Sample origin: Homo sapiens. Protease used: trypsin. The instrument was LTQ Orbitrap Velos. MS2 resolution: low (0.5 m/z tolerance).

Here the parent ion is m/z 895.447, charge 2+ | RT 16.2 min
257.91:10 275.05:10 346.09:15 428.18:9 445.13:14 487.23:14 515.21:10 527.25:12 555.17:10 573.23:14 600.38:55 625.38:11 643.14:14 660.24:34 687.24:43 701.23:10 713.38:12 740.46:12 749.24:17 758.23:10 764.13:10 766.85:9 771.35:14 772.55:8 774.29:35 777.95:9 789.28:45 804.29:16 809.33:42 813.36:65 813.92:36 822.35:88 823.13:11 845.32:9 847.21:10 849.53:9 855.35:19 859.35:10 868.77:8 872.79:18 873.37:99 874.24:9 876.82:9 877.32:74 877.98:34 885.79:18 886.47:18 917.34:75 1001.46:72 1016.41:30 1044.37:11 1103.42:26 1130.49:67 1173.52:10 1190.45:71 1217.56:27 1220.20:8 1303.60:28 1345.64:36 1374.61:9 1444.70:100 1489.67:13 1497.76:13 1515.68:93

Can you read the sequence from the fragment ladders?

For the precursor at m/z 895.447 in charge state 2+, the neutral mass is 1788.879 Da.

y series (read from the C-terminus; start 19.018, water plus a proton):
y2 275.05: +256.03 = tentatively K/Q + K/Q
y3 346.09: +71.04 = A
y4 445.13: +99.04 = V
y5 573.23: +128.10 = K/Q
y6 660.24: +87.01 = S
y7 789.28: +129.04 = E
y8 917.34: +128.06 = K/Q
y9 1016.41: +99.07 = V
y10 1103.42: +87.01 = S
y11 1190.45: +87.03 = S
y12 1303.60: +113.15 = L/I
y13 1374.61: +71.01 = A
y14 1489.67: +115.06 = D
Remainder from the last y ion to MH+: 300.22 = a gap that could be H + Y, or N + W

b series, reading in from the N-terminus, initial value a proton (1.007):
b 487.23: +486.22 = a stretch of undetermined residues
b 600.38: +113.15 = L/I
b 687.24: +86.86 = S
b 774.29: +87.05 = S
b 873.37: +99.08 = V
b 1001.46: +128.09 = K/Q
b 1130.49: +129.03 = E
b 1217.56: +87.07 = S
b 1345.64: +128.08 = K/Q
b 1444.70: +99.06 = V
b 1515.68: +70.98 = A
Difference between MH+ less water and the last b ion: 256.20 = tentatively K/Q + K/Q

Combined: <300.22>DALSSV(K/Q)ES(K/Q)VA<256.03>. These steps give only the mass of each gap. I and L are not distinguished.

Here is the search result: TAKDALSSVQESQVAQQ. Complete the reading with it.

The gap of 300.22 is TAK, calculated 300.180.
The gap of 256.03 is QQ, calculated 256.117.
Peptide mass: 1788.885 Da (calculated).

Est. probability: 99%
Peak labels: 1444.70 = b14, 873.37 = b9, 1515.68 = b15, 822.35 = b16^2+, 917.34 = y8, 1001.46 = b10, 1190.45 = y11, 1130.49 = b11, 600.38 = b6, 789.28 = y7, 687.24 = b7, 809.33 = y15^2+, 1345.64 = b13, 774.29 = b8, 660.24 = y6, 1016.41 = y9, 1303.60 = y12, 1217.56 = b12, 1103.42 = y10, 855.35 = b9-H2O, 886.47 = precursor-H2O^2+, 346.09 = y3, 445.13 = y4, 771.35 = y7-H2O, 487.23 = b5, 573.23 = y5, 1489.67 = y14, 1497.76 = b15-H2O, 555.17 = y5-H2O, 275.05 = y2, 428.18 = y4-NH3 or b9-H2O^2+, 1374.61 = y13, 874.24 = b9 13C, 845.32 = y16^2+ or a9, 772.55 = y7-H2O 13C